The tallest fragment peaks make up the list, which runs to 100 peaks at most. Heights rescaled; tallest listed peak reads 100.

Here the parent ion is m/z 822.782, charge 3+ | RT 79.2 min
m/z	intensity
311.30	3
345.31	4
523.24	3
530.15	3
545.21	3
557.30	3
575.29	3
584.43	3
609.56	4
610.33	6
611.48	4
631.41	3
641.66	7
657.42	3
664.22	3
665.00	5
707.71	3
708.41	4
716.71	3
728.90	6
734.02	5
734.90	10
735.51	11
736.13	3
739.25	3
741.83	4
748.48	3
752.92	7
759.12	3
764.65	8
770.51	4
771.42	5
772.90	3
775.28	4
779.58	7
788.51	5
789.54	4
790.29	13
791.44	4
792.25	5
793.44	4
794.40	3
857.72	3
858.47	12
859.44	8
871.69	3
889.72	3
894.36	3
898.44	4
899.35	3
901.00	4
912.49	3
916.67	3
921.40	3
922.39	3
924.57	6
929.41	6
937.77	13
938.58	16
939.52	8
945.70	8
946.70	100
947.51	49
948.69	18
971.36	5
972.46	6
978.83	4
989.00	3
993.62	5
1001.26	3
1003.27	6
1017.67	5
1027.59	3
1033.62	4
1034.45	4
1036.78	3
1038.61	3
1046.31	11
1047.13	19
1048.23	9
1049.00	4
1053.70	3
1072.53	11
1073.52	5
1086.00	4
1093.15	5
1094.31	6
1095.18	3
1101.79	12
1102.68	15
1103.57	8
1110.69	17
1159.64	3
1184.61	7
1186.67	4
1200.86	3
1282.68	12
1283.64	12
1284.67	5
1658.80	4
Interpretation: VFQSLPHENK[+4.0251]PLTLSNYQTNK[+4.0251] [confident, 99%]
Bonds covered: 10 of 20 | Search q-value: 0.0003 | Protein's organism: Homo sapiens | Observed mass: 2465.324 Da
Matched peaks: b5-H2O 557.30 | b5 575.29 | y5 657.42 | b19 3+ or y19-H2O 3+ 734.90 | b13 2+ 748.48 | y13 2+ 764.65 | y6 771.42 | y7 858.47 | y7 iso1 859.44 | b8-NH3 921.40 | y16-H2O 2+ 937.77 | b8 938.58 | b8 iso1 939.52 | y16 2+ 946.70 | b9-H2O 1034.45 | y18 2+ 1046.31 | y9 1072.53 | y9 iso1 1073.52 | b19 2+ or y19-H2O 2+ 1101.79 | y19 2+ 1110.69 | b10 1184.61 | y11 1282.68 | y11 iso1 1283.64

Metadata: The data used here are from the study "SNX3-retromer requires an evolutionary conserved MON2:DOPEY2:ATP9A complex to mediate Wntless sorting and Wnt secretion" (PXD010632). Derived from Homo sapiens. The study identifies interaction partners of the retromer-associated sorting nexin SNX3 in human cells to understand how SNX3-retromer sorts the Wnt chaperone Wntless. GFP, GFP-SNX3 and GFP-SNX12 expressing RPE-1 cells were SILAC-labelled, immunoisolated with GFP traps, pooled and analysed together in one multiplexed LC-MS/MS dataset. The sample: strain: RPE-1; material: cell lysate; extract: GFP nanotrap immunoprecipitation; silac channels: GFP (light), GFP-SNX3 (medium), GFP-SNX12 (heavy). Proteins were subjected to digestion with trypsin. Setup: LTQ Orbitrap Velos, CID. Fragment tolerance: 0.5 m/z.